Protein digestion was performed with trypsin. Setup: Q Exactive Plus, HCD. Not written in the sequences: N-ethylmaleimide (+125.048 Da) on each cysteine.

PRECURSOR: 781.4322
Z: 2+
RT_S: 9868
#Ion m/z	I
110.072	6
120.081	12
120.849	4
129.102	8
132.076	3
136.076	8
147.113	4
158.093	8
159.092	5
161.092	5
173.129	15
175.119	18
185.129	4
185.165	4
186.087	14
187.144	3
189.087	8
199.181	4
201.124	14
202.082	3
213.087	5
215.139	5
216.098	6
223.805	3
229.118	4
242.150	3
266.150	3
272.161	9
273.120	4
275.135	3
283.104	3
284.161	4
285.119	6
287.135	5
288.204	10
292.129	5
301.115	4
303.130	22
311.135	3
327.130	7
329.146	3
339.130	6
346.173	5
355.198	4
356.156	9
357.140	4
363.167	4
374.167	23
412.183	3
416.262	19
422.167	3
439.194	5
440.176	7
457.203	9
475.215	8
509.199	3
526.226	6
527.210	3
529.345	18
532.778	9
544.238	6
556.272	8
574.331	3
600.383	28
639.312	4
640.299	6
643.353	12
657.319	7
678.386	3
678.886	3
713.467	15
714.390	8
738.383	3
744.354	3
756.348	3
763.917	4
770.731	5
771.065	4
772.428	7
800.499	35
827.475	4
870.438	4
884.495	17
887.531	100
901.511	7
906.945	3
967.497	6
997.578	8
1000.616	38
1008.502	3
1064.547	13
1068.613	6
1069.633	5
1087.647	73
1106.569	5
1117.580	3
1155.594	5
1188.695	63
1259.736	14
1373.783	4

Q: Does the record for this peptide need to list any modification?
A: No, there is none to report.

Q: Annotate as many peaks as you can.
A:
175.119  y1
288.204  y2
416.262  y3
529.345  y4
600.383  y5
713.467  y6
800.499  y7
887.531  y8
1000.616  y9
1087.647  y10
1188.695  y11
1259.736  y12
1373.783  y13
189.087  b2
303.130  b3
374.167  b4
475.215  b5
158.093  y1-NH3
1069.633  y10-H2O
678.386  y13-H2O^2+
285.119  b3-H2O
356.156  b4-H2O
357.140  b4-NH3
457.203  b5-H2O
544.238  b6-H2O
657.319  b7-H2O
744.354  b8-H2O
161.092  a2
275.135  a3
346.173  a4
772.428  precursor-H2O^2+
173.129  internal-SL-CO
185.129  internal-LA
186.087  internal-NA
201.124  internal-SL
202.082  internal-SN
242.150  internal-LQ
272.161  internal-SLA
273.120  internal-SNA
287.135  internal-NAT
678.886  y13-H2O^2+ iso1

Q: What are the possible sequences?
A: TSNATSLSSLALQLR [0.99]